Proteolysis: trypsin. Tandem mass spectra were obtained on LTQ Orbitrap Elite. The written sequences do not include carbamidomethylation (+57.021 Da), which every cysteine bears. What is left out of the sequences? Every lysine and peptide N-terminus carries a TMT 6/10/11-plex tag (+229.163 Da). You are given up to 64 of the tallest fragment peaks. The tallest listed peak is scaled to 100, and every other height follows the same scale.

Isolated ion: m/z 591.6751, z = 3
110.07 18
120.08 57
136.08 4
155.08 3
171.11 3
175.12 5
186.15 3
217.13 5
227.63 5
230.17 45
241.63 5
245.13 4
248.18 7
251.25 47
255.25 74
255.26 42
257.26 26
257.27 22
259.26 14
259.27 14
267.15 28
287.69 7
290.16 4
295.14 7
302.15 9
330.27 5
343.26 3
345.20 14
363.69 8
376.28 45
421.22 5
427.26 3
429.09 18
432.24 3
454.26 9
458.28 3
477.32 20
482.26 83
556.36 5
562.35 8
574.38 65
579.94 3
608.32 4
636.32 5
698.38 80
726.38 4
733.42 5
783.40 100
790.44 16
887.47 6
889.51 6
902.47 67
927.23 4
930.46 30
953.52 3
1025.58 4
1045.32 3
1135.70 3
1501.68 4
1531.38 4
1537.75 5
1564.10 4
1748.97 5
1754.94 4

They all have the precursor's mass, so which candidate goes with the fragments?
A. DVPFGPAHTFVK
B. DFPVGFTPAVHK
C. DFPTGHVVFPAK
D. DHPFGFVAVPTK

DHPFGFVAVPTK, candidate D. The counts of b and y ions that match are 2 for A, 2 for B, 2 for C and 12 for D.

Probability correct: 0.99
Ion assignments: 110.07 (immonium H); 120.08 (immonium F); 171.11 (internal VA); 217.13 (internal PF-CO); 230.17 (intact tag); 241.63 (b2(2+)); 245.13 (internal PF); 287.69 (y3(2+)); 290.16 (b3(2+)); 302.15 (internal PFG); 345.20 (b1); 363.69 (b4(2+)); 376.28 (y1); 454.26 (a2); 477.32 (y2); 482.26 (b2); 556.36 (y3-H2O); 574.38 (y3); 698.38 (a4); 726.38 (b4); 783.40 (b5); 902.47 (a6); 930.46 (b6)